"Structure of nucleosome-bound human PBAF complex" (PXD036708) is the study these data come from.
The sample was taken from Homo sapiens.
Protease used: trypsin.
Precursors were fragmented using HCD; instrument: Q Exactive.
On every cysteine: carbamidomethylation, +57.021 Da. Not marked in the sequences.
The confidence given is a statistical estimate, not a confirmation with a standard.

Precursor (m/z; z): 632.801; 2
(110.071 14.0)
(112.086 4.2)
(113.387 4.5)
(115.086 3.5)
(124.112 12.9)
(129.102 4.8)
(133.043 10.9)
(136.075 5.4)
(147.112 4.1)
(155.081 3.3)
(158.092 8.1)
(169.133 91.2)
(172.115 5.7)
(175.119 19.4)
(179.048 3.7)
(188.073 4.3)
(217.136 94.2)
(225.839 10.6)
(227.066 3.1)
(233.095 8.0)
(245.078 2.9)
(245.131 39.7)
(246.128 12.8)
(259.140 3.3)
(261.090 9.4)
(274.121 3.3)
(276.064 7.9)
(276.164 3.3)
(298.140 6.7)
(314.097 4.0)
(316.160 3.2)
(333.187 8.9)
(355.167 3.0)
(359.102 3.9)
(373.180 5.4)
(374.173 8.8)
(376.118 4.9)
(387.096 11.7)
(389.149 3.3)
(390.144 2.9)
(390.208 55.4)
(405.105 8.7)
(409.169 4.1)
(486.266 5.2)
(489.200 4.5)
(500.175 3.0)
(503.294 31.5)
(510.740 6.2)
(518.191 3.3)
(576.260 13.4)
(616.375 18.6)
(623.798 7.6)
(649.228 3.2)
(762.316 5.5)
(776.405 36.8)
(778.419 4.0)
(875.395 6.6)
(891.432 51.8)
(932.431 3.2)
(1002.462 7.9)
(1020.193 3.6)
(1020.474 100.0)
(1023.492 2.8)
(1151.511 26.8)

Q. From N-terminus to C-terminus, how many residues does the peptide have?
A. Number of residues: 11.

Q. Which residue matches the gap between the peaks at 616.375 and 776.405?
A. The spacing comes out at 160.030. That corresponds to cysteine (C) with carbamidomethylation, residue mass 160.031.

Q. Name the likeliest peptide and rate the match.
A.
- IMEDCLLGGTR (prob. 99%)

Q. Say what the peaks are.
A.
1020.47	y9
217.14	a2
390.21	y4
891.43	y8
245.13	b2
776.41	y7
503.29	y5
1151.51	y10
175.12	y1
616.38	y6
576.26	y10^2+
246.13	int CL-CO
387.10	int EDC-H2O
133.04	imm C(cam)
261.09	int ME
333.19	y3
374.17	b3
405.11	int EDC
158.09	y1-NH3
233.10	int ME-CO
276.06	int DC
1002.46	y9-H2O
623.80	prec-H2O^2+
875.40	b7
510.74	y9^2+
762.32	b6
373.18	y4-NH3
486.27	y5-NH3
376.12	int MED
489.20	b4
112.09	imm R-NH3
274.12	int CL
389.15	int DCL
259.14	y2-NH3
276.16	y2
518.19	int EDCL
316.16	y3-NH3
649.23	b5
227.07	int ED-H2O
245.08	int ED

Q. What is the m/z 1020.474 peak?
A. m/z 1020.474 is assigned as y9, that is, the last 9 residues (EDCLLGGTR), charge 1+.

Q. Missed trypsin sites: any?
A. Missed cleavages: none.

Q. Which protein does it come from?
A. Nuclear factor related to kappa-B-binding protein (NFRKB, Q6P4R8), residues 25 to 35.

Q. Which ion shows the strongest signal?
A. The peak at m/z 1020.474 is assigned to y9, which represents the last 9 residues (EDCLLGGTR), charge 1+.